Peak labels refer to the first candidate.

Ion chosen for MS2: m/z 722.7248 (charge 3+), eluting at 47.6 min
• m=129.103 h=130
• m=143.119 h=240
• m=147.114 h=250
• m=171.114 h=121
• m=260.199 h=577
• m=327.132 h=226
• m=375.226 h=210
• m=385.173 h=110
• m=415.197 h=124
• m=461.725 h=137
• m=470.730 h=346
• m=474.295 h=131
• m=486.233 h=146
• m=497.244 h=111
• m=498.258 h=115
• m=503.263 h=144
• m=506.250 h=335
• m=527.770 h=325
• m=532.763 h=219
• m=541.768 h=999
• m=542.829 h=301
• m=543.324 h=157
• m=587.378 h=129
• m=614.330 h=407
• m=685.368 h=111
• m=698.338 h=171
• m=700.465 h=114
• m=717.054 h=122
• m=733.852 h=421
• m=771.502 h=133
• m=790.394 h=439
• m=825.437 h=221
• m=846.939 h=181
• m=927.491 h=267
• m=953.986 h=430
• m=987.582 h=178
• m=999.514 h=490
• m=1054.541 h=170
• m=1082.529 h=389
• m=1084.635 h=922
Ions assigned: 147.11: y1 +K; 260.20: y2 +I; 375.23: y3 +D; 474.30: y4 +V; 587.38: y5 +L; 700.47: y6 +L; 771.50: y7 +A; 987.58: y9 +SE; 1084.64: y10 +P; 415.20: b3 +REE; 486.23: b4 +A; 614.33: b5 +K; 470.73: b9^2+; 506.25: b10^2+ +A; 1082.53: b11 +A; 541.77: b11^2+; 698.34: b14^2+ +PSE; 733.85: b15^2+ +A; 790.39: b16^2+ +L; 846.94: b17^2+ +L; 953.99: b19^2+ +VD; 129.10: y1-18; 461.73: b9-18^2+; 497.24: b10-18^2+; 532.76: b11-18^2+; 1054.54: a11; 717.05: precursor-17^3+; 327.13: internal PGGD; 385.17: internal APSE; 498.26: internal PSEAL
Peptide matches:
  REEAKPGGDAAPSEALLVDIK - 0.99
Mods: none; Calculated monoisotopic mass: 2165.1328 Da; Error: +9.1 ppm; Intensity explained: 78%; From protein: G2 and S phase-expressed protein 1 (GTSE1, Q9NYZ3); Observed mass: 2165.153 Da

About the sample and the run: Derived from Homo sapiens. Fragmented by HCD.